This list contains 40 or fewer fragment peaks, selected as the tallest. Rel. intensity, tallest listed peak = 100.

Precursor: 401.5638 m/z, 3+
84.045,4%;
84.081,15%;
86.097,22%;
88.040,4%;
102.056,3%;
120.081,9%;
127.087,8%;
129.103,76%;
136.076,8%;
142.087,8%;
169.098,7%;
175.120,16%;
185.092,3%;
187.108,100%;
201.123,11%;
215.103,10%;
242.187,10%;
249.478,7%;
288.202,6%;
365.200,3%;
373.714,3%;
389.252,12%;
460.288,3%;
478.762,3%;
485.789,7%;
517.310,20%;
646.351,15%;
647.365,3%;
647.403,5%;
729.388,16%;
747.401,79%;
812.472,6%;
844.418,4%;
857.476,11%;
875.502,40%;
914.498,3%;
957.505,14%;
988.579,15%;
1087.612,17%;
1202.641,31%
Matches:
1. DVIKTEGATLR [99%]
Modified residues: none
Precursor mass error: +2.4 ppm
Bonds covered: 9 of 10
Source protein: Endoribonuclease LACTB2 (LACTB2, Q53H82)
Protein positions: 128-138
Ion assignments: 84.05 immonium E-H2O, 84.08 immonium K-NH3, 86.10 immonium L/I, 88.04 a1+, 102.06 immonium E, 175.12 y1+, 187.11 a2+, 215.10 b2+, 242.19 int. IK, 288.20 y2+, 365.20 y7-H2O++, 389.25 y3+, 460.29 y4+, 485.79 y9-H2O++, 517.31 y5+, 646.35 y6+, 729.39 y7-H2O+, 747.40 y7+, 857.48 y8-H2O+, 875.50 y8+, 988.58 y9+

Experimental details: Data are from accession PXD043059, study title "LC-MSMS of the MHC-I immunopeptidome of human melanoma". Sampled organism(s): Homo sapiens. No protease was added before measurement. Acquisition was done on orbitrap.